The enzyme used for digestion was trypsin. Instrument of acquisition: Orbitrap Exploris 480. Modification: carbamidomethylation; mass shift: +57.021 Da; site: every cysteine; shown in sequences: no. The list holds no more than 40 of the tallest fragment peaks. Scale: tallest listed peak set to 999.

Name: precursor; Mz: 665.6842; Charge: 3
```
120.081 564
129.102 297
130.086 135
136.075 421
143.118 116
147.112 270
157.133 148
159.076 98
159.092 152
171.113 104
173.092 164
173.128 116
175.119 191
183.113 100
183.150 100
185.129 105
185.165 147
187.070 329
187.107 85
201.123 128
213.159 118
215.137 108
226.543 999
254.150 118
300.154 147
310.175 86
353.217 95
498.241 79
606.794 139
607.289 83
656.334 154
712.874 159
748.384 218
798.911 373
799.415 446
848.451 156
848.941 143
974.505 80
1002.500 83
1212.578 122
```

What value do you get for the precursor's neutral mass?
Subtract 1.00728 from the m/z and multiply the result by 3: 1994.031 Da.

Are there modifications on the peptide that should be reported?
No.

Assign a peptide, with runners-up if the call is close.
EGLVTALVGQRPFEMGYK (confident)

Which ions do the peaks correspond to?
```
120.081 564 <immonium F>
129.102 297 <y1-H2O+>
130.086 135 <y1-NH3+>
136.075 421 <immonium Y>
143.118 116 <int GL-CO>
147.112 270 <y1+>
157.133 148 <int AL-CO>
159.076 98 <a2+>
159.092 152 <?>
171.113 104 <int GL>
173.092 164 <int TA>
173.128 116 <int VT-CO>
175.119 191 <?>
183.113 100 <int VT-H2O>
183.150 100 <?>
185.129 105 <int AL>
185.165 147 <int LV-CO>
187.070 329 <b2+>
187.107 85 <?>
201.123 128 <int VT>
213.159 118 <int LV>
215.137 108 <?>
226.543 999 <?>
254.150 118 <?>
300.154 147 <b3+>
310.175 86 <y2+>
353.217 95 <?>
498.241 79 <y4+>
606.794 139 <y10++>
607.289 83 <?>
656.334 154 <y11++>
712.874 159 <y12++>
748.384 218 <y13++>
798.911 373 <y14++>
799.415 446 <y14++ iso1>
848.451 156 <y15++>
848.941 143 <?>
974.505 80 <?>
1002.500 83 <?>
1212.578 122 <y10+>
```

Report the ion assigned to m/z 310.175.
m/z 310.175 represents y2+, namely the last 2 residues (YK), charge 1+.

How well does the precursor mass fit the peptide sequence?
Error +0.6 ppm vs. calculated m/z 665.6838.